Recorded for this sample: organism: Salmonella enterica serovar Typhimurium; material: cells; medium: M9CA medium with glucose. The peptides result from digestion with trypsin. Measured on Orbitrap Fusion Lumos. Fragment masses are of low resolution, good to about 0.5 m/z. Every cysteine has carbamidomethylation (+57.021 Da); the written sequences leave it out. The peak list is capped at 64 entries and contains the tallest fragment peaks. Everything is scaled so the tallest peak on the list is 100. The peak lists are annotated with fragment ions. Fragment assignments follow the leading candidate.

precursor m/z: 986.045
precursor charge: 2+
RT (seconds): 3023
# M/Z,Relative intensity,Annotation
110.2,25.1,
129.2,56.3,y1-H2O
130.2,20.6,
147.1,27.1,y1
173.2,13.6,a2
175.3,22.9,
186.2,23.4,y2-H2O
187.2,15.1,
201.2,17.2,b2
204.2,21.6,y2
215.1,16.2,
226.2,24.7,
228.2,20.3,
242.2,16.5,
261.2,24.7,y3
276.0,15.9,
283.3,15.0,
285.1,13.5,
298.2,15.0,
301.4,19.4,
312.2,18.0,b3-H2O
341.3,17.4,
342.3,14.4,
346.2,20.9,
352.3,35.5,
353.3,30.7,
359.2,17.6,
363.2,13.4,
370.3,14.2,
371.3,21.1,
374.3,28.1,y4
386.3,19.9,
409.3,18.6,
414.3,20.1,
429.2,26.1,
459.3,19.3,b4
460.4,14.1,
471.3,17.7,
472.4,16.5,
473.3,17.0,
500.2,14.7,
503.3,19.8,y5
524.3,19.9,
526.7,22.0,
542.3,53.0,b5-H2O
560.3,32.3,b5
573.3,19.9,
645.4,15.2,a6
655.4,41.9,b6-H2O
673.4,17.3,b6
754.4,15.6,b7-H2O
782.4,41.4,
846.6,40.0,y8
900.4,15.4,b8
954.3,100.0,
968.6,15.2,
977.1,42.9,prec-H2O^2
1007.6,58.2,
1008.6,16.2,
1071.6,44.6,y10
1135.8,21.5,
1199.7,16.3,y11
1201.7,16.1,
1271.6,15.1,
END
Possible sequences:
1. LSEETIVKPKPM[+15.9949]VEIGGK, probability 0.99
PTMs: oxidation on M12
Formula: C87H151N21O28S
Theoretical neutral mass: 1970.0758 Da
Share of listed intensity explained: 39%
Order taken from the database: L1-S2, P9-K10, P11-V13